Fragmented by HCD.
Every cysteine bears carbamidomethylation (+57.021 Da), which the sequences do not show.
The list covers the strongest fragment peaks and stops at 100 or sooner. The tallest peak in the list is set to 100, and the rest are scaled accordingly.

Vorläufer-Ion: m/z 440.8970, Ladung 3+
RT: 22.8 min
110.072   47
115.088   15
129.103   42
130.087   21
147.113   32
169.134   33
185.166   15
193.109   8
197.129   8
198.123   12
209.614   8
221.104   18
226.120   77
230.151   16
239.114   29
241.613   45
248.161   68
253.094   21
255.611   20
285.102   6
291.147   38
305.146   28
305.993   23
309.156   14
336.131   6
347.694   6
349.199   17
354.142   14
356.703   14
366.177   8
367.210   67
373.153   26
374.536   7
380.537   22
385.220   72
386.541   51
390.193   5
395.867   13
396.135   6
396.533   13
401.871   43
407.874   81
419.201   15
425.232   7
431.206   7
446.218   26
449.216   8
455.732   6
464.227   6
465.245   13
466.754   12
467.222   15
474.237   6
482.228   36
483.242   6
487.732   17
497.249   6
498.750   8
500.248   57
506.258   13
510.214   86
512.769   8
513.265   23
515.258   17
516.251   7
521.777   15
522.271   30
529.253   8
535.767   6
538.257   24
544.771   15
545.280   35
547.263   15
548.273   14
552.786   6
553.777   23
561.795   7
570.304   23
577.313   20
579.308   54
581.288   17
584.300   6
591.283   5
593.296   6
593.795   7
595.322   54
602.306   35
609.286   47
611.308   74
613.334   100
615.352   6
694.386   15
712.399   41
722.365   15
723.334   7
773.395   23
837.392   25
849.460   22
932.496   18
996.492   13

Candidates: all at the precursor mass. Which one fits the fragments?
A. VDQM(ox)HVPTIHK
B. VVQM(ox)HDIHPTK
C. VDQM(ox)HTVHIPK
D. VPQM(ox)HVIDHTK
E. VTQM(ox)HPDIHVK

VPQM(ox)HVIDHTK, option D.

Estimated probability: 99%
Ions assigned:
ion	m/z
immonium H	110.07
y(1)-H2O	129.10
y(1)-NH3	130.09
y(1)	147.11
a(2)	169.13
b(2)	197.13
internal PQ-CO	198.12
internal HT-H2O	221.10
internal PQ	226.12
y(2)-H2O	230.15
internal HT	239.11
y(2)	248.16
internal DH	253.09
internal M(ox)H	285.10
b(5) 2+	305.15
internal DHT-H2O	336.13
y(6)-H2O 2+	347.69
internal DHT	354.14
y(6) 2+	356.70
internal IDH	366.18
y(3)-H2O	367.21
internal PQM(ox)	373.15
y(3)	385.22
y(10) 3+	407.87
y(7) 2+	425.23
internal HVID	465.25
y(8)-CH4SO 2+	466.75
y(8) 2+	498.75
y(4)	500.25
internal PQM(ox)H	510.21
b(5)-CH4SO	545.28
y(9)-H2O 2+	553.78
y(10)-CH4SO 2+	579.31
a(5)	581.29
y(5)-H2O	595.32
y(10)-H2O 2+	602.31
b(5)	609.29
y(10) 2+	611.31
y(5)	613.33
y(6)-H2O	694.39
y(6)	712.40
internal PQM(ox)HVI	722.37
y(7)	849.46
y(8)-CH4SO	932.50
y(8)	996.49